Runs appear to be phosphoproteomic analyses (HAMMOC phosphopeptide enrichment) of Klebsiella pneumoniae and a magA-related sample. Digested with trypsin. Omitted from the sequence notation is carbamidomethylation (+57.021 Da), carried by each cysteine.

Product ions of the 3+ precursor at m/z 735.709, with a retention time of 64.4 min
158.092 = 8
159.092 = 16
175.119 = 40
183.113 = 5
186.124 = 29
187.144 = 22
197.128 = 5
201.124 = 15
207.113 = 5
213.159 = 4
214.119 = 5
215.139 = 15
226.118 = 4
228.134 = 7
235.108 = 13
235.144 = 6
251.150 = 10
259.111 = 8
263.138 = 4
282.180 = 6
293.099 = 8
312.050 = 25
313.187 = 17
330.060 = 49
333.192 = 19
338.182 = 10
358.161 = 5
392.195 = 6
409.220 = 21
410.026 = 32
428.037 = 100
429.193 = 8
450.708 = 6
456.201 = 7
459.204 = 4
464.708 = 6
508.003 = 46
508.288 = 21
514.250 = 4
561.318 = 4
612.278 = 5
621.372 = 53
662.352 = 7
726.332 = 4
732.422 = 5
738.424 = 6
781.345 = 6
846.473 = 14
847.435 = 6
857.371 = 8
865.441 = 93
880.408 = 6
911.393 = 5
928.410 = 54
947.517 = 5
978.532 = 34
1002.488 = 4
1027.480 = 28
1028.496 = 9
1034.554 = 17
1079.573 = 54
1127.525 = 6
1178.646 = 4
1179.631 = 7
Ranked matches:
1. FAQQHNMAVVTIEDLVAYR - 0.99
Modifications: none; Molecular formula: C98H153N27O29S; Theoretical neutral mass: 2204.1048 Da; Explained intensity: 51%; Measured neutral mass: 2204.105 Da; Stretches of unproven order: F1-N6, E13-D14
Fragment assignments: 175.119 (y1) | 338.182 (y2) | 409.220 (y3) | 508.288 (y4) | 621.372 (y5) | 865.441 (y7) | 978.532 (y8) | 1079.573 (y9) | 1178.646 (y10) | 726.332 (b6) | 857.371 (b7) | 429.193 (b7++) | 928.410 (b8) | 464.708 (b8++) | 1027.480 (b9) | 158.092 (y1-NH3) | 392.195 (y3-NH3) | 847.435 (y7-H2O) | 183.113 (internal-VT-H2O) | 187.144 (internal-TI-CO) | 197.128 (internal-TI-H2O) | 201.124 (internal-VT) | 207.113 (internal-AY-CO) | 213.159 (internal-LV) | 215.139 (internal-TI) | 235.108 (internal-AY) | 358.161 (internal-IED)